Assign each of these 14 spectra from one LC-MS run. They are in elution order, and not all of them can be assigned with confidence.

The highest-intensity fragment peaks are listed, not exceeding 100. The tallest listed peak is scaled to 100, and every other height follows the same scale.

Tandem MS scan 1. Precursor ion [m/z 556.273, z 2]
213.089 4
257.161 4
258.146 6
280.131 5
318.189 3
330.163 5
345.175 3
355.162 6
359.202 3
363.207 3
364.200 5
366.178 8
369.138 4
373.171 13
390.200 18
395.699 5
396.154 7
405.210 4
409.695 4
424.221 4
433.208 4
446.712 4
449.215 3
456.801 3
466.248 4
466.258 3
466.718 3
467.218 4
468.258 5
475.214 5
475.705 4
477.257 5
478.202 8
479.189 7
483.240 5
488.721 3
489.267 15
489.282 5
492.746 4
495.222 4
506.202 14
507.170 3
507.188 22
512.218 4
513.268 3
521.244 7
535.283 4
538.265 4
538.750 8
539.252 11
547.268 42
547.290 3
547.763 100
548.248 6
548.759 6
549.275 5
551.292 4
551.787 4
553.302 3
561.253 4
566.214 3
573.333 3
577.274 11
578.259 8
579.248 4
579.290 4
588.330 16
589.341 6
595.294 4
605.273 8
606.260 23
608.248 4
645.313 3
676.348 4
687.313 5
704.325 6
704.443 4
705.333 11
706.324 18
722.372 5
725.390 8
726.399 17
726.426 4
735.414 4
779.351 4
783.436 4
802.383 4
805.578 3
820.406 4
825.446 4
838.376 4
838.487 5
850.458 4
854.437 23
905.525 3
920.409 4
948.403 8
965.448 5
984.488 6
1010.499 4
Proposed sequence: QEEHVVNEK - 0.95
Theoretical neutral mass: 1110.5306 Da; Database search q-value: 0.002; Order not fixed by the main ion series: Q1-E2, N7-E8
Assignments: prec-NH3++ = 547.763, prec-H2O++ = 547.268, b5-NH3 = 606.260, y7 = 854.437, b4-NH3 = 507.188, y3 = 390.200, y5 = 588.330, y4 = 489.267, b4-H2O = 506.202, y3-NH3 = 373.171, b6-NH3 = 705.333, b5-H2O = 605.273, b8-NH3 = 948.403, EHV internal = 366.178, y6 = 725.390, EEH internal = 396.154, y2-H2O = 258.146, b6-H2O = 704.325, b8 = 965.448, y8-H2O++ = 483.240, b7-H2O++ = 409.695, EEHV internal = 495.222, b3-H2O = 369.138, y6++ = 363.207

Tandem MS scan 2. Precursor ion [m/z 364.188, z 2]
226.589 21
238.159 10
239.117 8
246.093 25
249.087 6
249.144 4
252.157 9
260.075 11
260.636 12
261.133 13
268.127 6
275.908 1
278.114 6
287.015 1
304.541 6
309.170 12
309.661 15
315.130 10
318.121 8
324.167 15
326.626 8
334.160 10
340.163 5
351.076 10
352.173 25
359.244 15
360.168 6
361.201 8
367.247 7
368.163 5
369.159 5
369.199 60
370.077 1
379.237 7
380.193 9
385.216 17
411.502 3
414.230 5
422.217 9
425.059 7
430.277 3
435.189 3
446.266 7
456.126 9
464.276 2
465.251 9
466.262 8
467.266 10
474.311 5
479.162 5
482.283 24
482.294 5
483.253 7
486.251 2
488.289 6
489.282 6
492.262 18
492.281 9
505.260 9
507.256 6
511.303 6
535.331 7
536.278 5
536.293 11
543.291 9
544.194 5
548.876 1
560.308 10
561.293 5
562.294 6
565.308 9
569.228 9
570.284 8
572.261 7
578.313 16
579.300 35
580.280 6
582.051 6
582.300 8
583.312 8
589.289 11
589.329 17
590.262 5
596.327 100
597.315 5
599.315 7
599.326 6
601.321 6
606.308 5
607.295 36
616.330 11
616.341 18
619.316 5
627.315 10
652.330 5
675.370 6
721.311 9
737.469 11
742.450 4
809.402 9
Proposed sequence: unknown

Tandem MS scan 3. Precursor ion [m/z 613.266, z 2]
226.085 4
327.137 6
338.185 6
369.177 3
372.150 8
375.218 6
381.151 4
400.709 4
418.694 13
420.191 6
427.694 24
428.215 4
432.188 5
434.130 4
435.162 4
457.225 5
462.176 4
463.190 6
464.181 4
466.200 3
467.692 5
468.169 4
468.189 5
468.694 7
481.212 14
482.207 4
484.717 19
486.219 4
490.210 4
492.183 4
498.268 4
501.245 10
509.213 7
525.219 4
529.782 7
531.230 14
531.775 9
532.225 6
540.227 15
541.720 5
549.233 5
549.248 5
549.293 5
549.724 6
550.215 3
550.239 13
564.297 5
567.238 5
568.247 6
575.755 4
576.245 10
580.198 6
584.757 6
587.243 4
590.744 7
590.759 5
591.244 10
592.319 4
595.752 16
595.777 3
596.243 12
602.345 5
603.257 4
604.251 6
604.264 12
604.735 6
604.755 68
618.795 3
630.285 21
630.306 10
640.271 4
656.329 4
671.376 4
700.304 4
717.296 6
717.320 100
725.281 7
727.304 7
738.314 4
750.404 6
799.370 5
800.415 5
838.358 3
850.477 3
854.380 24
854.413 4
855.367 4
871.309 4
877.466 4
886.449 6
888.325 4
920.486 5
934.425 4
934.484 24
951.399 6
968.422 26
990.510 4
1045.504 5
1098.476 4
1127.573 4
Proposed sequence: no reliable match

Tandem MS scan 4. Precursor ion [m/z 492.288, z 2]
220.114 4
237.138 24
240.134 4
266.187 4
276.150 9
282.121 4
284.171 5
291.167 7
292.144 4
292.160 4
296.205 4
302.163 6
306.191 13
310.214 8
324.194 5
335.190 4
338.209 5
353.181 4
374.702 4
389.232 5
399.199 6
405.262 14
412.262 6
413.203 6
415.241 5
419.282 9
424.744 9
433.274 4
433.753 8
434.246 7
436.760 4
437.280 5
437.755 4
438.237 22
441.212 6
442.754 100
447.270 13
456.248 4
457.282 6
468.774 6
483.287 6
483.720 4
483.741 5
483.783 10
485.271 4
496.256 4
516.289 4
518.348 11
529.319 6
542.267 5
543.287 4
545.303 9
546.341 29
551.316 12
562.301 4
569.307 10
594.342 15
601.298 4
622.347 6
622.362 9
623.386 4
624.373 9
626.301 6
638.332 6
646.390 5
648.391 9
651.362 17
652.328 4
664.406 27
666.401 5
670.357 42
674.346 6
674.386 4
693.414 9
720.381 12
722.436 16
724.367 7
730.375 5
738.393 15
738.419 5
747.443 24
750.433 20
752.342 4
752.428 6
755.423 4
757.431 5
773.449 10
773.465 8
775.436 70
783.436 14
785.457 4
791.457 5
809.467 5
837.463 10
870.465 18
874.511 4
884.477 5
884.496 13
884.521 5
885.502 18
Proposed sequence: no peptide assigned

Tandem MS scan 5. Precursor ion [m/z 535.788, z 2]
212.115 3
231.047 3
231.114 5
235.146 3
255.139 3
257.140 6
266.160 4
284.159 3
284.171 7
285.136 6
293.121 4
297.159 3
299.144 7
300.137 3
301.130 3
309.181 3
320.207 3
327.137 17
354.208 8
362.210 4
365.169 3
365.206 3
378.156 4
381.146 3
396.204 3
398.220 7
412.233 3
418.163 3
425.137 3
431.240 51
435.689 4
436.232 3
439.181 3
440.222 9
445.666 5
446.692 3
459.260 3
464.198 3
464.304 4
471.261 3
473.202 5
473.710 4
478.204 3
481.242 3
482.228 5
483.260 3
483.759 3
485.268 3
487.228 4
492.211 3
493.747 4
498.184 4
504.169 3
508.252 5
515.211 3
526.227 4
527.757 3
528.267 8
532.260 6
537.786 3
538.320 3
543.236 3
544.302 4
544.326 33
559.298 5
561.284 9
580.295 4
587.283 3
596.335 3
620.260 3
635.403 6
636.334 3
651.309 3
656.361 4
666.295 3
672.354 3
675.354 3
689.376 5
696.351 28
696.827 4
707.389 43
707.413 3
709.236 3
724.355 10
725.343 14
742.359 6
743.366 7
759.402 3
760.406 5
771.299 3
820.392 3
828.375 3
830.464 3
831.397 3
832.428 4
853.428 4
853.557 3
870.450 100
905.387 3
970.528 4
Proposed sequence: TVYYIFHK - 0.95
Theoretical neutral mass: 1069.5597 Da; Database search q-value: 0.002; Order not fixed by the main ion series: H7-K8
Assignments: y6 = 870.450, y3 = 431.240, y5 = 707.389, y4 = 544.326, YIFH internal = 561.284, y2 = 284.171, IFH internal = 398.220, y6-NH3 = 853.428, y2-H2O = 266.160, YYIF internal = 587.283, y7++ = 485.268

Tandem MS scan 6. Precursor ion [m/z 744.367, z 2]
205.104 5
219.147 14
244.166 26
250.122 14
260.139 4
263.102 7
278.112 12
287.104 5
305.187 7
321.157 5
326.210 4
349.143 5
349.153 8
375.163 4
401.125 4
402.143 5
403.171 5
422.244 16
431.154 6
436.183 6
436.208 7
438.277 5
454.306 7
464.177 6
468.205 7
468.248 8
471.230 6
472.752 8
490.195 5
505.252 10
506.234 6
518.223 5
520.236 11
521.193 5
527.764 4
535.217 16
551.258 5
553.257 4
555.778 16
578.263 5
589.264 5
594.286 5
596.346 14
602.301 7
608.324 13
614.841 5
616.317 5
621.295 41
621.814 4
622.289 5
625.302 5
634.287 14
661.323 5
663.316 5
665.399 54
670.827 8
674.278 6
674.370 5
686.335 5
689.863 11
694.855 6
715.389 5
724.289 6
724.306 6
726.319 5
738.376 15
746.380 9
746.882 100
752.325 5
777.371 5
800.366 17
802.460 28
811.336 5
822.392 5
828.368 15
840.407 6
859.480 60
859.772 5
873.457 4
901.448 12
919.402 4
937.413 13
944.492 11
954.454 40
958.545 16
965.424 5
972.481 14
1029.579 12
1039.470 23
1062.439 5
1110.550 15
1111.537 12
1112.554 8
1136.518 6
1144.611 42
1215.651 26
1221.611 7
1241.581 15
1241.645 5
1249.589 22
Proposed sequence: no reliable match

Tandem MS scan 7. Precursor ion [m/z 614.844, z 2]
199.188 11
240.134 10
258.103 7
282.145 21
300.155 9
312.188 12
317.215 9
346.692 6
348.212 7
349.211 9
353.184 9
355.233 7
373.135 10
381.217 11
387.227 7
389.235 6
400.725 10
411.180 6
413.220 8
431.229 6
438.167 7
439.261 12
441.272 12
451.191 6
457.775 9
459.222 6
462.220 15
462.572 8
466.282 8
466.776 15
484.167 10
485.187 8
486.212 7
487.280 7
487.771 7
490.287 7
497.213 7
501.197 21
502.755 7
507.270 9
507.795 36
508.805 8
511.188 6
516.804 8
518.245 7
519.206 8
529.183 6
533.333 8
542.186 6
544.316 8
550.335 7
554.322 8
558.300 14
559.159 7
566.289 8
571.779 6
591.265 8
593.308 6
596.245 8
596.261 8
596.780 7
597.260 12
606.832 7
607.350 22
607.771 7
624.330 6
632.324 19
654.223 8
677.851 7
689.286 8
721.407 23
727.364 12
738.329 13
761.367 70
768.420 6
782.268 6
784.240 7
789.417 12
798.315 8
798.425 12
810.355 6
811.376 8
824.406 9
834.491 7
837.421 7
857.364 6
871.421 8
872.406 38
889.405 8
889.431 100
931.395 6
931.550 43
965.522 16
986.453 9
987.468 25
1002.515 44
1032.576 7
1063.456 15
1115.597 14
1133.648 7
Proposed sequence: LLIQENELEK - 0.95
Theoretical neutral mass: 1227.6711 Da; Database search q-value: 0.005; Order not fixed by the main ion series: N6-E7, L8-K10
Assignments: y7 = 889.431, y6 = 761.367, y8 = 1002.515, y7-NH3 = 872.406, QENE internal = 501.197, y5 = 632.324, y9 = 1115.597, y9++ = 558.300, ENE internal = 373.135, y7-H2O = 871.421, LIQ internal = 355.233, y3 = 389.235

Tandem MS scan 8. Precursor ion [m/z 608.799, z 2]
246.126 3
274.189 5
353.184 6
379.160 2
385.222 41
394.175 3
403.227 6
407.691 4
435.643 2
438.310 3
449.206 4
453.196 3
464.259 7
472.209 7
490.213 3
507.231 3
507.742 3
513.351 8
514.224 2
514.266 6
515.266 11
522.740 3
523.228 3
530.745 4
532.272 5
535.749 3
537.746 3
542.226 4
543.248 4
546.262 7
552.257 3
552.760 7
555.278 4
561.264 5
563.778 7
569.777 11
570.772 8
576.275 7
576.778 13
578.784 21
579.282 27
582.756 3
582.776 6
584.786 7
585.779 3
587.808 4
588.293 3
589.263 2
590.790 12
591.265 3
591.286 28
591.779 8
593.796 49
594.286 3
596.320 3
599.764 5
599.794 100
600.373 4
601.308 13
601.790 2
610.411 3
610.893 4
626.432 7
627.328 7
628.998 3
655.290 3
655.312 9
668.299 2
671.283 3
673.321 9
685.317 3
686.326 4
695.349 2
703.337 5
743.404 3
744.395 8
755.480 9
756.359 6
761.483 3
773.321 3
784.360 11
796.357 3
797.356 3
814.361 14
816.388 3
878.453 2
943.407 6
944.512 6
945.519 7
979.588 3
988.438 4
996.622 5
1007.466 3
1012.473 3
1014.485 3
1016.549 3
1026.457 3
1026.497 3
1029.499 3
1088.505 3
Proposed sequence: not identified

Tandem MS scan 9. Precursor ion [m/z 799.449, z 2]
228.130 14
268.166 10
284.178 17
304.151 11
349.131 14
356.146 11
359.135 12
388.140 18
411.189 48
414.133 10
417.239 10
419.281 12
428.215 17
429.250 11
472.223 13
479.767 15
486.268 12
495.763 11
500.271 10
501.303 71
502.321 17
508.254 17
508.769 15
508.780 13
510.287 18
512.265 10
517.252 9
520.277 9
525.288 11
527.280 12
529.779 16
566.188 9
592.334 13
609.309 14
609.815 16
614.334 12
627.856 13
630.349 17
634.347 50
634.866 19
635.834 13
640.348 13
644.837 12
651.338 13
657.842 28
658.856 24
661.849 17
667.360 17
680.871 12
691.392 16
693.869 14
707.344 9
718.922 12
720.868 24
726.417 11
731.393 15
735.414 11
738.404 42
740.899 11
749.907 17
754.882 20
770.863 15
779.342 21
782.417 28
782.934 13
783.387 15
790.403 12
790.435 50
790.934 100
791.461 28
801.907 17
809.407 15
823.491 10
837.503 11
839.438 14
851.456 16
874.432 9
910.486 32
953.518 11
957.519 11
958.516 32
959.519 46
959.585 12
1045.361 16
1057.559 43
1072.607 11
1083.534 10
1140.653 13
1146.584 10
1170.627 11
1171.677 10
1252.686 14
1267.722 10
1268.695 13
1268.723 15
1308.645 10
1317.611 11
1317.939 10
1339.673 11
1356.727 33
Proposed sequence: unidentified

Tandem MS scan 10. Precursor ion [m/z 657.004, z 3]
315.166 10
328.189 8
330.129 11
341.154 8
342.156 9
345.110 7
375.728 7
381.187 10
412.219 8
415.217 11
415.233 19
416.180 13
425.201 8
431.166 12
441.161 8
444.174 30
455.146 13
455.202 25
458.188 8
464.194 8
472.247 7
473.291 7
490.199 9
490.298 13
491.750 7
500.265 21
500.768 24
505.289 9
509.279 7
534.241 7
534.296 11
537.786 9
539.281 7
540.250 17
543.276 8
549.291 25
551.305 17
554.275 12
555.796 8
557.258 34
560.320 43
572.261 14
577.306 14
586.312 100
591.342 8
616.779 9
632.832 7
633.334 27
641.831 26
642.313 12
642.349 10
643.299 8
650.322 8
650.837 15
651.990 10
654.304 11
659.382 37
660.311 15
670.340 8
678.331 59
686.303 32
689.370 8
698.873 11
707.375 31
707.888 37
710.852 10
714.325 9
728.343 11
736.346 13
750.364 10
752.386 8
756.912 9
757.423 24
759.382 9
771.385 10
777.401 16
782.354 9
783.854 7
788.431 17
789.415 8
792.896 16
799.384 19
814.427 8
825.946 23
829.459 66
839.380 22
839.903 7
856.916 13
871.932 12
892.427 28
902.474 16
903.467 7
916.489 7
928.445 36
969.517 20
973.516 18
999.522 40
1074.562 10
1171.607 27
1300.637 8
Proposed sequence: unidentified

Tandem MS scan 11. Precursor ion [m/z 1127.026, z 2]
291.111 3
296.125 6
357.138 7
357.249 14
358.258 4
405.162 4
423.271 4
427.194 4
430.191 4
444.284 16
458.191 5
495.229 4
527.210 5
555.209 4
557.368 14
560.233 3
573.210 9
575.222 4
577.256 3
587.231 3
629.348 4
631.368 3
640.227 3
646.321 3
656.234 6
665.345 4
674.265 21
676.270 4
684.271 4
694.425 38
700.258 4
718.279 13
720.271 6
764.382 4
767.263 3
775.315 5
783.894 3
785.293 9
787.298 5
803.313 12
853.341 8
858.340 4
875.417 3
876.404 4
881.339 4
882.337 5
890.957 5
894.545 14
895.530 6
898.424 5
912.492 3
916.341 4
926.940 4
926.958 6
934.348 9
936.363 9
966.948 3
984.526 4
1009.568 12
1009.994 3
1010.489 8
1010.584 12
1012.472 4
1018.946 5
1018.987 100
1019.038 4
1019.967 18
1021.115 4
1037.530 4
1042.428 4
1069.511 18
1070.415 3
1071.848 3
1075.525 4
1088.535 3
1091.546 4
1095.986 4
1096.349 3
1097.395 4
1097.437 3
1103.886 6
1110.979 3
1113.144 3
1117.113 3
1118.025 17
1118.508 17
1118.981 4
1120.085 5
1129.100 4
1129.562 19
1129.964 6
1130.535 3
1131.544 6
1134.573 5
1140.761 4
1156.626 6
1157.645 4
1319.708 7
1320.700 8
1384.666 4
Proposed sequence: unassigned

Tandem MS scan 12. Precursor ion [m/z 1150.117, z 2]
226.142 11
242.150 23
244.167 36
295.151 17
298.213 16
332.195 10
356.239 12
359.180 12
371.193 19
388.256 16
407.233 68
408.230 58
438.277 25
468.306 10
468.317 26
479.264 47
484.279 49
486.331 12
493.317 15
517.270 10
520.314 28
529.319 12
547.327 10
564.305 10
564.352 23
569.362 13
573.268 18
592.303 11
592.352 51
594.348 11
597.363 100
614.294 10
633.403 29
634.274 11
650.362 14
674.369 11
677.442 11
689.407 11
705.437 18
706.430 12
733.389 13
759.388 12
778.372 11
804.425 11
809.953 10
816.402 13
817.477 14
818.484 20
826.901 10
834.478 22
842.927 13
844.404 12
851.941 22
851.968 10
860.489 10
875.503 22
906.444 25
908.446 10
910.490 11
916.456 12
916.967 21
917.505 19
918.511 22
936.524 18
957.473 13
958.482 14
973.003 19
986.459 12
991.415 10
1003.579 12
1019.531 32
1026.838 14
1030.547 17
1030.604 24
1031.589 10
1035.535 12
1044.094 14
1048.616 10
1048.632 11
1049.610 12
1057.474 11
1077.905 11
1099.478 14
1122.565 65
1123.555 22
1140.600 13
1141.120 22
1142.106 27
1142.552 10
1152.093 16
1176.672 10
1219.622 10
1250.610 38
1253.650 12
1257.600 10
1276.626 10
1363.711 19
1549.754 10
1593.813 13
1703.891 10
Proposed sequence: not identified
A peptide near this m/z would explain some peaks: IALFFIETLQSC(+57.02)GGQIIYPK, charge 2, m/z 1149.62; its peaks: y2 = 244.167, b3 = 298.213, y4 = 520.314, b5 = 592.352, b6 = 705.437, b7 = 834.478, y8 = 875.503, y9 = 1035.535, y10 = 1122.565, b10 = 1176.672, y12 = 1363.711

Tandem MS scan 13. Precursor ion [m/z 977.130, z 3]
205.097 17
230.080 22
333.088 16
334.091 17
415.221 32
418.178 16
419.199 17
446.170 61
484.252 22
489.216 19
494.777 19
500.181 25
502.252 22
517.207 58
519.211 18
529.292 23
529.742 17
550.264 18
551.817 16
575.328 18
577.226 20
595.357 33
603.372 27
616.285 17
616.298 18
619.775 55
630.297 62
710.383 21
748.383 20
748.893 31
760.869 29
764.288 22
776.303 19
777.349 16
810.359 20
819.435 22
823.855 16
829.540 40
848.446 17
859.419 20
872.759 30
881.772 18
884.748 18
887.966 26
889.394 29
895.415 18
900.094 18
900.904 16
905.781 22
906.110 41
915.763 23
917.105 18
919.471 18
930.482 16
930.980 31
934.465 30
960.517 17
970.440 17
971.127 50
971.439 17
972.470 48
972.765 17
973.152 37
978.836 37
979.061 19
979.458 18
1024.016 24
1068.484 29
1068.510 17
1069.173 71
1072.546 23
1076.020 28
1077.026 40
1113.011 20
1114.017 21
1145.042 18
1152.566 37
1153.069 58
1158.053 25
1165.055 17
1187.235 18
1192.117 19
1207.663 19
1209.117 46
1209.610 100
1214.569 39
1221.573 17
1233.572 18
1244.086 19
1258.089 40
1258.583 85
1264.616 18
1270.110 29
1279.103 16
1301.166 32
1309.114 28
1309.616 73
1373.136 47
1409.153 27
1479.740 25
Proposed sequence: unknown

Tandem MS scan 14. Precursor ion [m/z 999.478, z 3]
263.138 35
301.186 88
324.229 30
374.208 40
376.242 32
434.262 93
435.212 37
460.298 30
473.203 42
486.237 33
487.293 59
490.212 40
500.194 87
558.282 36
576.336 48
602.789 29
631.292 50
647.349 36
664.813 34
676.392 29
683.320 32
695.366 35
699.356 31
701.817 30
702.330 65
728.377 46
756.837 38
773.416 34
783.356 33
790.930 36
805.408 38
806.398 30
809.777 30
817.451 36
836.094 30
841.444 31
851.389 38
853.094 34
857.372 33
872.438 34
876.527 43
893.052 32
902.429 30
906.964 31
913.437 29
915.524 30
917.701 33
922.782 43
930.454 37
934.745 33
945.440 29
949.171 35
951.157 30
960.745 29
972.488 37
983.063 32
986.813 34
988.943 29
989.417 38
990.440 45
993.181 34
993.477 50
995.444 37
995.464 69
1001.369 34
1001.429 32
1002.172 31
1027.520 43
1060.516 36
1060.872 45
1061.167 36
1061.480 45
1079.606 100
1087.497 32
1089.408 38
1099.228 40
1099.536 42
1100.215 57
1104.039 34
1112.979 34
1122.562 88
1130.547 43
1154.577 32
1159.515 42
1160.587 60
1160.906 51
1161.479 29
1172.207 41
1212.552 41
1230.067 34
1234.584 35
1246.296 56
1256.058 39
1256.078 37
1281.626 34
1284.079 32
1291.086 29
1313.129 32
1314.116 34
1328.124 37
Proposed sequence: no peptide assigned

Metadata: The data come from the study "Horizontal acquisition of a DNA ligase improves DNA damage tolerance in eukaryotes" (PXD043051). This sample is of Adineta vaga origin. The proteins had been digested by trypsin. Spectrometer: timsTOF Pro.